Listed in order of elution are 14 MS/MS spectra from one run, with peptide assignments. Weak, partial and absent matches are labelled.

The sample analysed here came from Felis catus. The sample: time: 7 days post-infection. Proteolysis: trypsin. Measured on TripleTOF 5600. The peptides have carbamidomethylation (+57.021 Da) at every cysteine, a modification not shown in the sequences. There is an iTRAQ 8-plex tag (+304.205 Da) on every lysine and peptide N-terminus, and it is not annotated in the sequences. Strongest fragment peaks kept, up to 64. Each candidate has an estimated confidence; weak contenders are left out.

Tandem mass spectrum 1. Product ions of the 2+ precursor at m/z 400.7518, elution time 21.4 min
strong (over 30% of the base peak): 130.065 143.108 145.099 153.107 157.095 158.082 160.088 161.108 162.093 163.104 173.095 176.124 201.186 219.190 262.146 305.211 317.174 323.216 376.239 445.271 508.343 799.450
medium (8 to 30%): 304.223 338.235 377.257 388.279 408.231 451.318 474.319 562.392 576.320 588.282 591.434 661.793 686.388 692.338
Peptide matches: none found

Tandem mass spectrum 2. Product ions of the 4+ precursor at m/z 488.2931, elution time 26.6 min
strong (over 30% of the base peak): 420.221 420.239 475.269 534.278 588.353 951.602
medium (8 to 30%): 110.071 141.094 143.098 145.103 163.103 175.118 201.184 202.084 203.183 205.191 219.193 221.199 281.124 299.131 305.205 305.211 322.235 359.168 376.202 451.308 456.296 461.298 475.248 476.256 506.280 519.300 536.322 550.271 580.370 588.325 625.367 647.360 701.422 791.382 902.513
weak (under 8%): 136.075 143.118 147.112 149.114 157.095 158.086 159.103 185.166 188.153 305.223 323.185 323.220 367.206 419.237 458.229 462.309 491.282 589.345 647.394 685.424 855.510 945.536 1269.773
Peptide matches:
#1 DVKPSNILVNSR 99%
Monoisotopic mass: 1949.1519 Da
Cleavages seen: 8 of 11
Peak annotations: 175.118 = y1, 475.269 = y4, 588.353 = y5, 701.422 = y6, 902.513 = y8, 420.239 = b1, 519.300 = b2, 951.602 = b3, 625.367 = b6++, 359.168 = y3-NH3, 458.229 = y4-NH3, 491.282 = y9-H2O++, 305.211 = whole tag

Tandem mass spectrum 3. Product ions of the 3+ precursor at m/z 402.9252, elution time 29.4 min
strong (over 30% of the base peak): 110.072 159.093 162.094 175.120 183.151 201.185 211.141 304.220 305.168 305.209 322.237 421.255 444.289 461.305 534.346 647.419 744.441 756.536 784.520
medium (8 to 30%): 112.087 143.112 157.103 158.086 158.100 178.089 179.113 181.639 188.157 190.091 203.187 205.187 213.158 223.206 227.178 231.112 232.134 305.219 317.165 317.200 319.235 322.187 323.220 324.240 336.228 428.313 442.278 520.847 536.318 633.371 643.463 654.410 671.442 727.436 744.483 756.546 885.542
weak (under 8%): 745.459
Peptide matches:
#1 LRPTLFR 40%
#2 none of these 60%
Peak annotations: 175.120 = y1, 322.187 = y2, 536.318 = y4, 633.371 = y5, 336.228 = b3++, 112.087 = imm. R-NH3

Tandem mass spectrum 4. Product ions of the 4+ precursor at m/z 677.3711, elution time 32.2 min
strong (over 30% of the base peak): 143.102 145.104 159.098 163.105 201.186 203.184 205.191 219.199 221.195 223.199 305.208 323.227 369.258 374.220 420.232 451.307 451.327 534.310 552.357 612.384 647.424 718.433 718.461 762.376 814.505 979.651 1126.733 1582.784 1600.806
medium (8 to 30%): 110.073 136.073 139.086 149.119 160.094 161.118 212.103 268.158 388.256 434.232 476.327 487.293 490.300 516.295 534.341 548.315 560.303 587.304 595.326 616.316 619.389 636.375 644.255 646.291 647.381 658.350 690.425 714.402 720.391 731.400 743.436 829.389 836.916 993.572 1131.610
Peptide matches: no peptide assigned

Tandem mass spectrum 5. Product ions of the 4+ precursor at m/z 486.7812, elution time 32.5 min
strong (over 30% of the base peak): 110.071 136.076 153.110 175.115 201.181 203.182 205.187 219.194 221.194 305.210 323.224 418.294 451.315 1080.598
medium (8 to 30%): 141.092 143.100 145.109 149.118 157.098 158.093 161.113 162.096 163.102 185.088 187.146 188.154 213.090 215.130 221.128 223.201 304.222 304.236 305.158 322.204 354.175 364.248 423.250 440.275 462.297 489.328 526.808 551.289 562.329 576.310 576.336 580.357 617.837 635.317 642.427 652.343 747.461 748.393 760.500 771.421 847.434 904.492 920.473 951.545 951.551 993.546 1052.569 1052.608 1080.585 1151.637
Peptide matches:
#1 LPDYVVAICASK 50%
#2 none of these 50%
Peak annotations: 451.315 = y1, 1052.608 = y7, 526.808 = y7++, 576.336 = y8++, 418.294 = b1, 136.076 = imm. Y, 305.210 = whole tag

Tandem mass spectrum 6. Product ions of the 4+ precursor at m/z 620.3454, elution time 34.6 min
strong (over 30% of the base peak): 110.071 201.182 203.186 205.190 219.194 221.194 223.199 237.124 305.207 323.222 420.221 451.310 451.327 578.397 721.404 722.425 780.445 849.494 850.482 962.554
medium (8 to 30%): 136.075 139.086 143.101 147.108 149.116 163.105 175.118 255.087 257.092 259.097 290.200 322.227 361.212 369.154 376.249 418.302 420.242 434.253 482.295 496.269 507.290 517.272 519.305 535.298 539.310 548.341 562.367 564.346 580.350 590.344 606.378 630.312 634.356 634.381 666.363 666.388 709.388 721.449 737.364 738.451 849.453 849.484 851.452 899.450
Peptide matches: unassigned

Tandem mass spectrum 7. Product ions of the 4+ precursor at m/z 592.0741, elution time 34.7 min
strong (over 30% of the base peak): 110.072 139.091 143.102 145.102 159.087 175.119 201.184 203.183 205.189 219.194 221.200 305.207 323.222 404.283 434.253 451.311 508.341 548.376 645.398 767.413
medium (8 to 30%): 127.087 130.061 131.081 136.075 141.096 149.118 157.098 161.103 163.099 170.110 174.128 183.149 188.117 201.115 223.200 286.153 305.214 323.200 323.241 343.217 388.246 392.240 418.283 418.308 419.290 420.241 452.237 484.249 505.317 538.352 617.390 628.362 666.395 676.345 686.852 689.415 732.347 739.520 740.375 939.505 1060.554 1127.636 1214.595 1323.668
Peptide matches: no confident match

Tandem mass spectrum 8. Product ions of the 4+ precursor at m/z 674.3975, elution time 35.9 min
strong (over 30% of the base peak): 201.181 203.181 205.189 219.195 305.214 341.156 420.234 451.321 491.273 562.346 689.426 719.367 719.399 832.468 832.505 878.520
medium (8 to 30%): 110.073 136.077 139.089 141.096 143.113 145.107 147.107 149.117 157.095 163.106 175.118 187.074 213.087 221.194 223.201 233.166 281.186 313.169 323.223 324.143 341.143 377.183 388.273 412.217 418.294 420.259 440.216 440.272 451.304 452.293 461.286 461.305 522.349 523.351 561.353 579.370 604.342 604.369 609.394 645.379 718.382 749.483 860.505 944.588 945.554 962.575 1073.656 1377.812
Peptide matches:
#1 DAIDLIKPDQVEGIQK 99%
Monoisotopic mass: 2693.5732 Da
Cleavages seen: 11 of 15
Protein's organism: Felis catus
Peak annotations: 451.321 = y1, 579.370 = y2, 749.483 = y4, 878.520 = y5, 420.234 = b1, 491.273 = b2, 604.369 = b3, 719.399 = b4, 832.468 = b5, 945.554 = b6, 689.426 = b7++, 562.346 = y2-NH3, 860.505 = y5-H2O, 341.143 = PDQ internal

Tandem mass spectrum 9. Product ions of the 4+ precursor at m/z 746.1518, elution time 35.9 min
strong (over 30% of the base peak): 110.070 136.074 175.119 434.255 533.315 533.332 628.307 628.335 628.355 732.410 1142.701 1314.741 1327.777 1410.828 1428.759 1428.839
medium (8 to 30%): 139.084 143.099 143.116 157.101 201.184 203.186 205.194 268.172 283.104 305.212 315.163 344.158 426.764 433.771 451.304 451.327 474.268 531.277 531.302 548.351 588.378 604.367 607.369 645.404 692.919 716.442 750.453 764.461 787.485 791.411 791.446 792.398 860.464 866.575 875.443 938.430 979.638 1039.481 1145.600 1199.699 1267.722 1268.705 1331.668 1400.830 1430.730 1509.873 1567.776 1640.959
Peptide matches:
#1 EVAQQAVDADVHAVGVSTLAAGHK 90%
Monoisotopic mass: 2980.6192 Da
Cleavages seen: 14 of 23
Protein's organism: Felis catus
Peak annotations: 451.327 = y1, 588.378 = y2, 645.404 = y3, 716.442 = y4, 787.485 = y5, 434.255 = b1, 533.332 = b2, 604.367 = b3, 732.410 = b4, 860.464 = b5, 1145.600 = b8, 1331.668 = b10, 1430.730 = b11, 1567.776 = b12, 110.070 = imm. H, 305.212 = whole tag

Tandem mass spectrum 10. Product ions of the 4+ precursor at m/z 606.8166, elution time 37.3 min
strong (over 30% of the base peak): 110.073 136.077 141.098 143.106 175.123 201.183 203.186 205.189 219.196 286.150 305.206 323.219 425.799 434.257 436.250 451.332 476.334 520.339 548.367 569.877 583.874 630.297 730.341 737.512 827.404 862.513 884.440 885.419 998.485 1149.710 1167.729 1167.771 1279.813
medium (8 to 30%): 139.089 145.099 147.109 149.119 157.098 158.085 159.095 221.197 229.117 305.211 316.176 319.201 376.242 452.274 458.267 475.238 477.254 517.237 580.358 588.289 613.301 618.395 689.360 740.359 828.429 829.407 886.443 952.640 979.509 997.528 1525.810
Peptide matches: unknown

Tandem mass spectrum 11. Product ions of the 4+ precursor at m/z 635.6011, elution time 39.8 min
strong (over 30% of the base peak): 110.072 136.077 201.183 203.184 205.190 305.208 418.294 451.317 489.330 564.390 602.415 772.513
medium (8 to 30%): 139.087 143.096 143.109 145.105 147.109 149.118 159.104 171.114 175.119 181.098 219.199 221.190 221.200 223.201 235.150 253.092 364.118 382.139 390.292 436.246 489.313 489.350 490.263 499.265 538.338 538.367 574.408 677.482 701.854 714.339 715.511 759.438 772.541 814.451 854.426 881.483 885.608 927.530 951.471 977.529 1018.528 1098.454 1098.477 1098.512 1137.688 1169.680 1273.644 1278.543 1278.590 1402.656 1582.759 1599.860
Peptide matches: not identified

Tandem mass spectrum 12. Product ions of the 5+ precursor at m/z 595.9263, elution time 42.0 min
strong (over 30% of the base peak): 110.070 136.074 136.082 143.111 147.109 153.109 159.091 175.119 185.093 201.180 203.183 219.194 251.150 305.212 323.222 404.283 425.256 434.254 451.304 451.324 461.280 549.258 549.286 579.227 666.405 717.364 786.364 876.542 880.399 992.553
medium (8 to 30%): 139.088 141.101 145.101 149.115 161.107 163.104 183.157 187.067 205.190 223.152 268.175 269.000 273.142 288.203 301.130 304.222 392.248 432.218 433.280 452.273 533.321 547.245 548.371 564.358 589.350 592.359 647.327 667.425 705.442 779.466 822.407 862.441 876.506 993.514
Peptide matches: not identified

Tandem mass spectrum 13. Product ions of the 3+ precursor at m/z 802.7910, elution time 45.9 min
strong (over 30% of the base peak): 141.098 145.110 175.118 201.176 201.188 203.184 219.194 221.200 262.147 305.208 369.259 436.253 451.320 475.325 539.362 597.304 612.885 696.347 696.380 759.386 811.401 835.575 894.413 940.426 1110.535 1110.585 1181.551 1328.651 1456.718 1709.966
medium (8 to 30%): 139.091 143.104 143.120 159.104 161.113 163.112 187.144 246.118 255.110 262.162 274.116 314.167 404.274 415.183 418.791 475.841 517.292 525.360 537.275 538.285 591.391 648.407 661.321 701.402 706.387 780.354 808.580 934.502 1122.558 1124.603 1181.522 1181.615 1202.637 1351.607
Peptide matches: unidentified

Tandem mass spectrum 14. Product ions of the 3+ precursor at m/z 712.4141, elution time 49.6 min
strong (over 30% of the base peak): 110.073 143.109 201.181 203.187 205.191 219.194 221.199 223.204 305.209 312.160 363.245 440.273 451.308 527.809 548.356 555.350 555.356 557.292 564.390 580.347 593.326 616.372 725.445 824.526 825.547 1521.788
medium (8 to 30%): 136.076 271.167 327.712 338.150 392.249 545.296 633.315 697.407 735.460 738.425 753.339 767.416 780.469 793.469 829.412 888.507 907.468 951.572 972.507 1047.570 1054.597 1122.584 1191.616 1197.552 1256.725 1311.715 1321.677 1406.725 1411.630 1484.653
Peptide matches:
#1 IHVAVTEMAALFPK 90%
Monoisotopic mass: 2134.2434 Da
Cleavages seen: 8 of 13
Protein's organism: Felis catus
Peak annotations: 451.308 = y1, 440.273 = y5++, 1311.715 = y9, 555.356 = b2, 327.712 = b3++, 725.445 = b4, 824.526 = b5, 1054.597 = b7, 527.809 = b7++, 593.326 = b8++, 110.073 = imm. H, 305.209 = whole tag